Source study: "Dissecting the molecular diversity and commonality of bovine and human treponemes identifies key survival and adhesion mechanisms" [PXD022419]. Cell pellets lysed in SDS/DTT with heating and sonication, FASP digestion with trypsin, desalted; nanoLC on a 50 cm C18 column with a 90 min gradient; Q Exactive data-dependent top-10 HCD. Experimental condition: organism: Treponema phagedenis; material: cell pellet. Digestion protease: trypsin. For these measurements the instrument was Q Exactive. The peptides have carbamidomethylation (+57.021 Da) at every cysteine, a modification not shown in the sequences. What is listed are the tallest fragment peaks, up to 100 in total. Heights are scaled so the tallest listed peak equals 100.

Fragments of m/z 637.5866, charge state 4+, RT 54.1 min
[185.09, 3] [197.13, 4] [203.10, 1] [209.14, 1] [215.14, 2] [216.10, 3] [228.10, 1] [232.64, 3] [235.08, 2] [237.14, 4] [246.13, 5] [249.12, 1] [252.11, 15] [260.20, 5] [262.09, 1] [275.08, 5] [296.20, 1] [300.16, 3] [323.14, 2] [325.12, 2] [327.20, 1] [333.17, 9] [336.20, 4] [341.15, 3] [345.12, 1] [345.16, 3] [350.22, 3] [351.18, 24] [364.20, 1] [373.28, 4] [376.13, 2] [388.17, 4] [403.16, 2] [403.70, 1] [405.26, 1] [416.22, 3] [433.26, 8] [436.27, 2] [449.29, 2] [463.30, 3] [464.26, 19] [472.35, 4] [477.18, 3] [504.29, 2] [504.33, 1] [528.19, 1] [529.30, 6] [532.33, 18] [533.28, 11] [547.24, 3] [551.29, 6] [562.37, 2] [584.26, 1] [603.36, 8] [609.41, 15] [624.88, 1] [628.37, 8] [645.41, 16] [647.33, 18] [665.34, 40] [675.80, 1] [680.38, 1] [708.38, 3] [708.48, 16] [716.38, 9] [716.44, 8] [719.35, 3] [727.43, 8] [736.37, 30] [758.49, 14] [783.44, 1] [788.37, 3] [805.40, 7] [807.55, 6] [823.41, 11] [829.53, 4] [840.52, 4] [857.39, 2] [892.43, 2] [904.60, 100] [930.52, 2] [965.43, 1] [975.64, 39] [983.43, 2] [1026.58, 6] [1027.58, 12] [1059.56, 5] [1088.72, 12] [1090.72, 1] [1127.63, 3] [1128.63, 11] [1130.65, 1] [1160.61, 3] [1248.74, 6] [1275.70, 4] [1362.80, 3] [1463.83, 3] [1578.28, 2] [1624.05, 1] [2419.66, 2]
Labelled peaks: y2 at 260.20, y3 at 373.28, y4 at 472.35, y5 at 609.41, y6 at 708.48, y7 at 807.55, y8 at 904.60, y9 at 975.64, y10 at 1088.72, y11 at 1248.74, y11++ at 624.88, y12 at 1362.80, y13 at 1463.83, b2 at 252.11, b3 at 351.18, b4 at 464.26, b4++ at 232.64, b5 at 551.29, b6 at 665.34, b7 at 736.37, b8 at 823.41, b9 at 983.43, b2-NH3 at 235.08, b5-H2O at 533.28, b6-H2O at 647.33, b7-NH3 at 719.35, b8-H2O at 805.40, b8-NH3++ at 403.70, b9-H2O at 965.43, b11-H2O++ at 584.26, a4 at 436.27, a7 at 708.38, int TT-H2O at 185.09, int PV at 197.13, int TT at 203.10, int VH-CO at 209.14, int TN at 216.10, int VH at 237.14, int CT at 262.09, int NC at 275.08, int PVV at 296.20, int NVI at 327.20, int VVH at 336.20, int CLA at 345.16, int HVI at 350.22, int TNC at 376.13, int NCL at 388.17, int PVVH at 433.26, int VHVI at 449.29, int HVIL at 463.30, int CTTN at 477.18, int PVVHV at 532.33, int PVVHVI at 645.41
Proposed sequence: HNVISNASCTTNCLAPVVHVILK (99%)
Calculated mass: 2546.3097 Da
Mass error: +3.0 ppm
Intensity explained: 74%
Backbone bonds with an ion: 20 of 22
Observed mass: 2546.317 Da
Order taken from the database: H1-N2, L22-K23